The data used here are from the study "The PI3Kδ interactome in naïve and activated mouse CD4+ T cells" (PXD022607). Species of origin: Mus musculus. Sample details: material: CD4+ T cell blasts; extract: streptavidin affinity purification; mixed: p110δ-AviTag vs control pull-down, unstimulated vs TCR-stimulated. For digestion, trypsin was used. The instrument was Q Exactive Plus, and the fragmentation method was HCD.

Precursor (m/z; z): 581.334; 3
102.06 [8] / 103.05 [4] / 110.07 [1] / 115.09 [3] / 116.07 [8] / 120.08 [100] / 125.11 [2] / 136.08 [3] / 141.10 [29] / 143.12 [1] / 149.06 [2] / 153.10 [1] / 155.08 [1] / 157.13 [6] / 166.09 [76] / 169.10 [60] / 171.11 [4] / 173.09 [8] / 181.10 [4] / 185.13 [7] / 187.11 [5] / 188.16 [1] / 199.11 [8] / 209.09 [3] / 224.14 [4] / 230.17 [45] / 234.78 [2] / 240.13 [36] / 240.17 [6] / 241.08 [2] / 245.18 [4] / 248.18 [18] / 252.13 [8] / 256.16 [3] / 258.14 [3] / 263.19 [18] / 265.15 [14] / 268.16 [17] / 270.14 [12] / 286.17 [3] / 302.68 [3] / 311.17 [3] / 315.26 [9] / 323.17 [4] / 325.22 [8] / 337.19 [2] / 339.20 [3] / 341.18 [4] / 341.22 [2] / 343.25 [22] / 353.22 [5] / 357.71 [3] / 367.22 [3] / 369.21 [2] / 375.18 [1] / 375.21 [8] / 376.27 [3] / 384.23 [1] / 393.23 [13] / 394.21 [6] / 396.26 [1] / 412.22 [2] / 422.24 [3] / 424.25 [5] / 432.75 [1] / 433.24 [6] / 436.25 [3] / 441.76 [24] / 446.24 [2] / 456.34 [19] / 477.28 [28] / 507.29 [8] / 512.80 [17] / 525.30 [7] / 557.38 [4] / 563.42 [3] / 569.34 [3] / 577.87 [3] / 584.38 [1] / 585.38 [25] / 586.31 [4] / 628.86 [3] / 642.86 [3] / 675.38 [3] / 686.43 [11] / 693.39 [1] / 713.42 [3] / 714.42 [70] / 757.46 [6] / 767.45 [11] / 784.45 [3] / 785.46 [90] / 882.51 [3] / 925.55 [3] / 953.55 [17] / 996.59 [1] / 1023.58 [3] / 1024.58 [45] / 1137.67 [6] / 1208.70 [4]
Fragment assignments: 102.06 is imm E, 120.08 is imm F, 141.10 is internal AP-CO, 143.12 is internal AV-CO, 155.08 is internal AT-H2O, 157.13 is internal AI-CO, 166.09 is y1, 169.10 is internal AP, 171.11 is internal AV, 173.09 is internal AT, 181.10 is internal TP-H2O, 185.13 is internal AI, 199.11 is internal TP, 230.17 is tag ion, 240.13 is internal APA, 252.13 is internal ATP-H2O, 256.16 is internal AAI, 265.15 is y2, 268.16 is internal PAV, 270.14 is internal ATP, 286.17 is internal IAT, 311.17 is internal APAA, 315.26 is a1, 341.18 is internal ATPA, 343.25 is b1, 353.22 is internal PAAI, 369.21 is internal TPAV, 424.25 is internal PAAIA, 433.24 is y4, 456.34 is b2, 525.30 is internal PAAIAT, 557.38 is a3, 585.38 is b3, 686.43 is a4, 714.42 is b4, 757.46 is a5, 767.45 is b5-H2O, 785.46 is b5, 882.51 is b6, 925.55 is a7, 953.55 is b7, 996.59 is a8, 1024.58 is b8, 1137.67 is b9, 1208.70 is b10
Possible sequences:
- (+229.16)-IIEEAPAAIATPAVF (99%)
Mods: a TMT 6/10/11-plex tag on the N-terminus; Formula: C79[13C]4H133N16[15N]O23; Theoretical neutral mass: 1740.9865 Da; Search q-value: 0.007; Protein match: Acetyl-CoA carboxylase 1 (Acaca, Q5SWU9); Position in protein: 386-400; Precursor neutral mass: 1740.980 Da; Residues the ladder does not order: P12-A13